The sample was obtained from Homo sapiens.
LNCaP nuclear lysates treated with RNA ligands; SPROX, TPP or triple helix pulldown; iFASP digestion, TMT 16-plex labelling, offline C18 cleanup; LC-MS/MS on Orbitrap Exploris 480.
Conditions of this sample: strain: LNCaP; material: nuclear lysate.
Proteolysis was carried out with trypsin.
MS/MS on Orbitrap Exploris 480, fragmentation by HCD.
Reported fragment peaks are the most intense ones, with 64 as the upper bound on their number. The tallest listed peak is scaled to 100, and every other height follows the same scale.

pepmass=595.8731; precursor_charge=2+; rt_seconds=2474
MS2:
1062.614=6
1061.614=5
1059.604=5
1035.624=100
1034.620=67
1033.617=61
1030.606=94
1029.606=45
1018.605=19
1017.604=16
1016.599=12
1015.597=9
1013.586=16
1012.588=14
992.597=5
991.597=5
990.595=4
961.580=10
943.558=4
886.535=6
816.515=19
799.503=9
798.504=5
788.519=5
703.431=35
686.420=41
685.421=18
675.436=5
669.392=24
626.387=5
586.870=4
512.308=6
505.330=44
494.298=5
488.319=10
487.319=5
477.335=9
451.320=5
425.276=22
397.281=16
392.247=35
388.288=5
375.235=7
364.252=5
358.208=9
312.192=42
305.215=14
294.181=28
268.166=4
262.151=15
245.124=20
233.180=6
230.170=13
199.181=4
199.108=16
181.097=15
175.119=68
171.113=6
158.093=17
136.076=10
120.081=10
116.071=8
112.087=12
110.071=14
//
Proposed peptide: [TMTpro]-SIPTLISR 0.99
Modifications: a TMTpro tag on the N-terminus
Elemental formula: C47[13C]7H96N12[15N]2O15
Calculated mass: 1189.7355 Da
Cleavages seen: 6 of 7
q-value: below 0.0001
Protein's organism: Homo sapiens
Measured neutral mass: 1189.732 Da
Order not shown by the fragments: P3-T4
Fragment ions: 112.09: imm(R-NH3), 158.09: y1-NH3, 175.12: y1, 245.12: y2-NH3, 262.15: y2, 294.18: internal-IPT-H2O, 305.22: intact tag, 312.19: internal-IPT, 358.21: y3-NH3, 364.25: a1, 375.24: y3, 392.25: b1, 425.28: internal-IPTL, 477.34: a2, 487.32: b2-H2O, 488.32: y4, 505.33: b2, 512.31: internal-PTLIS, 586.87: precursor-H2O++, 669.39: y6-NH3, 675.44: a4, 685.42: b4-H2O, 686.42: y6, 703.43: b4, 788.52: a5, 798.50: b5-H2O, 799.50: y7, 816.52: b5